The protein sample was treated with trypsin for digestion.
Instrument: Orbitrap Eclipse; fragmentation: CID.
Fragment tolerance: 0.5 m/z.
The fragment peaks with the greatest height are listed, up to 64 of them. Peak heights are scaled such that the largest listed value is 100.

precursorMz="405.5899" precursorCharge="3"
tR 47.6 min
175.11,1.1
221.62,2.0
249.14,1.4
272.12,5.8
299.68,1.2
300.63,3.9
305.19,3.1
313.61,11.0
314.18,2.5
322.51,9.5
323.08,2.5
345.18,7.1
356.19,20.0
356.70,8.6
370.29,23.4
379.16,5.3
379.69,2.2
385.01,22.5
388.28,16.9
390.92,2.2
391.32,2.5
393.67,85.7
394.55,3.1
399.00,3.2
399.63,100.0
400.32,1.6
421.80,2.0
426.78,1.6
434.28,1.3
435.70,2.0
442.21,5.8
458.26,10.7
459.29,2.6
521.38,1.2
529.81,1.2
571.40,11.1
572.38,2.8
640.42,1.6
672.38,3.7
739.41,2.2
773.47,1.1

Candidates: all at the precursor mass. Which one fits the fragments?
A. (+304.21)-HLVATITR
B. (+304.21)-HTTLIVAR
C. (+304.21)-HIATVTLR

B

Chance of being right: 0.99
Marked peaks:
y(1): 175.11
y(3): 345.18
y(4): 458.26
y(5): 571.40
y(6): 672.38
y(7): 773.47
b(1): 442.21
b(2)++: 272.12
b(3)++: 322.51
b(4)++: 379.16
b(5)++: 435.70
b(3)-H2O++: 313.61
b(4)-H2O: 739.41
b(4)-H2O++: 370.29
p-H2O+++: 399.63
y(4) isotope: 459.29
y(5) isotope: 572.38